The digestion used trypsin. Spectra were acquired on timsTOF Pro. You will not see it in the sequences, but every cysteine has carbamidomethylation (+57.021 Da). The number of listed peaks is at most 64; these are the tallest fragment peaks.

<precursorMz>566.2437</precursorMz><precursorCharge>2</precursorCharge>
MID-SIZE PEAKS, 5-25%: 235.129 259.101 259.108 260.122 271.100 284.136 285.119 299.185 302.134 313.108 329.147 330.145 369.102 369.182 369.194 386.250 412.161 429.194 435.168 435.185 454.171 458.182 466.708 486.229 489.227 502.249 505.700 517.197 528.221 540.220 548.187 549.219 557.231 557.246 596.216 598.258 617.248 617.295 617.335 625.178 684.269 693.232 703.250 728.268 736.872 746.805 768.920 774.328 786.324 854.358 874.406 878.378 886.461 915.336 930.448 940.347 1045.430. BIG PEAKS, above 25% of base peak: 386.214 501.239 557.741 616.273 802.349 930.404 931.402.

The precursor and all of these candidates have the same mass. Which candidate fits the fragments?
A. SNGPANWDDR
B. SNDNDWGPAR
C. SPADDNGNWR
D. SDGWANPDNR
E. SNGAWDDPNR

E: SNGAWDDPNR.

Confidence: 0.99
Peak assignments: 386.214 y3 +PNR, 501.239 y4 +D, 616.273 y5 +D, 802.349 y6 +W, 930.404 y8 +GA, 259.101 b3 +SNG, 330.145 b4 +A, 369.194 y3-NH3, 598.258 y5-H2O, 728.268 b7-H2O, 940.347 b9-NH3, 557.246 precursor-H2O++, 557.741 precursor-NH3++, 931.402 y8 13C